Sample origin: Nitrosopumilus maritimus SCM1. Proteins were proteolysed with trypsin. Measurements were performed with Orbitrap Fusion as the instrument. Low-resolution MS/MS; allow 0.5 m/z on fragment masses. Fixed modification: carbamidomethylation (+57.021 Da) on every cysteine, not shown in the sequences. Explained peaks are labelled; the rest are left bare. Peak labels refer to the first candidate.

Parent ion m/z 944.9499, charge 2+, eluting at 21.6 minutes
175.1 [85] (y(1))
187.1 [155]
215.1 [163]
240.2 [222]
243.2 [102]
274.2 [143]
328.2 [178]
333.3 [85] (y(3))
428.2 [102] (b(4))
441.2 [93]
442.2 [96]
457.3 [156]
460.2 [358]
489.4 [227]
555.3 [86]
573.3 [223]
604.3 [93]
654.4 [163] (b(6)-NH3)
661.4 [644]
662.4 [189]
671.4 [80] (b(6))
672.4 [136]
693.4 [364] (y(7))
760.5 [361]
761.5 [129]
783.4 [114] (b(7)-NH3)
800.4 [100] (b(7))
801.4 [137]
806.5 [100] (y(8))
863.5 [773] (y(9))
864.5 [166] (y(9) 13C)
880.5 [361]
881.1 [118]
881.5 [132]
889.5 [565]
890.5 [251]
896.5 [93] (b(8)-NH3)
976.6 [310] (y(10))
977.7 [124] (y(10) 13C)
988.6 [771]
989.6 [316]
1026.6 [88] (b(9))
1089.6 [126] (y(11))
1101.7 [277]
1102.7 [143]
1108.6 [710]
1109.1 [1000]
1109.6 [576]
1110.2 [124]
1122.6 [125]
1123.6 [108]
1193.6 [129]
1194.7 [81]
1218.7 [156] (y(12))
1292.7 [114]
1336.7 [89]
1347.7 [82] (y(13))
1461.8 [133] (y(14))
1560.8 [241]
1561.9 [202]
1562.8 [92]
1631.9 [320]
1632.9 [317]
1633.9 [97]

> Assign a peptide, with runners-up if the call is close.
SPNENEELIGIGSTDSAR
Conf.: 0.99

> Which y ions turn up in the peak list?
y1, y3, y7, y8, y9, y10, y11, y12, y13 and y14.

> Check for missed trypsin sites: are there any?
Missed cleavages: none.

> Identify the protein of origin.
Proteasome assembly chaperone family protein (Nmar_0647, A9A3B4), residues 121 to 138.

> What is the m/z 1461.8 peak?
m/z 1461.8: y(14), the last 14 residues (NEELIGIGSTDSAR), charge 1+.